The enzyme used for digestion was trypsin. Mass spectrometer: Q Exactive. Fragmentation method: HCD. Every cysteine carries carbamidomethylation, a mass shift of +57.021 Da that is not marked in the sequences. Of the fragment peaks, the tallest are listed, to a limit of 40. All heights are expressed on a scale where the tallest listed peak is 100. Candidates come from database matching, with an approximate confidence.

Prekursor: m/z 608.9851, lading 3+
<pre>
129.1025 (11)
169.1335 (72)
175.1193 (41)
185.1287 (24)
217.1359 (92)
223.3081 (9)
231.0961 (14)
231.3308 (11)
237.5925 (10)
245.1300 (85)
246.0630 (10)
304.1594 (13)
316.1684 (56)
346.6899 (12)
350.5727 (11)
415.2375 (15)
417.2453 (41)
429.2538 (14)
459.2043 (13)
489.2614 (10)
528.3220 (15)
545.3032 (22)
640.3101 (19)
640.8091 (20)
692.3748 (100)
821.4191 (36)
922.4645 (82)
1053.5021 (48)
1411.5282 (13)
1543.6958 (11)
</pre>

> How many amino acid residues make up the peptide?
15 amino acid residues.

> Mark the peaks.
{"y1+ +R": 175.1193, "y2+ +E": 304.1594, "y3+ +L": 417.2453, "y4+ +Q": 545.3032, "y5+ +F": 692.3748, "y5++": 346.6899, "y6+ +E": 821.4191, "y7+ +T": 922.4645, "y8+ +M": 1053.5021, "b2+ +LM": 245.1300, "b3+ +A": 316.1684, "b4+ +L": 429.2538, "b5+ +V": 528.3220, "y10-H2O++": 640.3101, "y10-NH3++": 640.8091, "a2+": 217.1359, "AL internal": 185.1287, "TE internal": 231.0961, "MALV internal": 415.2375}

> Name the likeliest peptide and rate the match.
LMALVPFMTEFQLER 0.99

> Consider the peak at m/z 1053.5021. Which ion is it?
m/z 1053.5021 is labelled y8+, which refers to the last 8 residues (MTEFQLER), charge 1+.

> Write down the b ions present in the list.
b2, b3, b4 and b5.

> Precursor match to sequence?
Error +1.1 ppm vs. calculated m/z 608.9844.

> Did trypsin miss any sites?
No site was missed.